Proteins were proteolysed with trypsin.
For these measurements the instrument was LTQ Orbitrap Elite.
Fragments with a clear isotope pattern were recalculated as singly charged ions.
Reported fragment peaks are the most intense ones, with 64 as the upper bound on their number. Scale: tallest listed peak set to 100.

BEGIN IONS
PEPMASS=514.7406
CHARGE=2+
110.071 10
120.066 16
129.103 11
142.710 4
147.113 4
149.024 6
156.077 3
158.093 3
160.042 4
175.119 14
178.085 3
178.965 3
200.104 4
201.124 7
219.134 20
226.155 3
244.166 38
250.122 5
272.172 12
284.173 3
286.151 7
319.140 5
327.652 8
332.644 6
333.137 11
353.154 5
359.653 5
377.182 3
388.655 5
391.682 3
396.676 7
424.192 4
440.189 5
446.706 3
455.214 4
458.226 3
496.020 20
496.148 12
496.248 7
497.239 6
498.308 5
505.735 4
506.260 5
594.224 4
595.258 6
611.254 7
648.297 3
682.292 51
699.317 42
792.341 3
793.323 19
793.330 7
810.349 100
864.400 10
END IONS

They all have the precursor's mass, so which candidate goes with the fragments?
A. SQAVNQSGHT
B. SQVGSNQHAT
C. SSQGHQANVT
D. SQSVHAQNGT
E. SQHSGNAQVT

E, peptide SQHSGNAQVT.

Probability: 99%
What each peak is:
810.35	b8
682.29	b7
219.13	y2
793.32	b8-NH3
120.07	y1
333.14	b7-NH3++
110.07	imm(H)
611.25	b6
396.68	b8-H2O++
201.12	y2-H2O
332.64	b7-H2O++
440.19	b4
353.15	b3
200.10	int AQ
455.21	b9++
505.74	p-H2O++
594.22	b6-NH3
792.34	b8-H2O
446.71	b9-NH3++